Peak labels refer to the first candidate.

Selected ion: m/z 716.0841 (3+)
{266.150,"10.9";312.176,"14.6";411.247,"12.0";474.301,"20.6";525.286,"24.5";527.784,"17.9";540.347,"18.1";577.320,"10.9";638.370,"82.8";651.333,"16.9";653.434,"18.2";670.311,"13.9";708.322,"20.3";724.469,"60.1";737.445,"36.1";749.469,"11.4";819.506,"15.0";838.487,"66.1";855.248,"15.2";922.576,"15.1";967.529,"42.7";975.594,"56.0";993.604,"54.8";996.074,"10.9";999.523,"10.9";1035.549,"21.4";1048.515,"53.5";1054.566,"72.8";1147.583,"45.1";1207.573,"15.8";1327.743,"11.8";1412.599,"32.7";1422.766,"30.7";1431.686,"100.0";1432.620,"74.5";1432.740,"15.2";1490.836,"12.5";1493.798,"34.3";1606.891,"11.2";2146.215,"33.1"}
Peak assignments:
312.176 y2
411.247 y3
525.286 y4
638.370 y5
737.445 y6
838.487 y7
967.529 y8
1054.566 y9
527.784 y9++
577.320 y10++
1422.766 y13
1493.798 y14
1606.891 y15
540.347 b6
653.434 b7
724.469 b8
922.576 b10
993.604 b11
975.594 b11-H2O
1490.836 b16-H2O
2146.215 parent
What it could be: {"GVVGKVLAPTAVSETVLNVHR": "99%"}
Modifications: none
Calculated monoisotopic mass: 2145.2270 Da
Precursor mass error: +1.6 ppm
Order taken from the database: G1-V6, P9-T10, H20-R21

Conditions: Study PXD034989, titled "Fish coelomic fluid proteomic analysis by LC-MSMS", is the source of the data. Digestion was done with trypsin. The instrument was timsTOF Pro.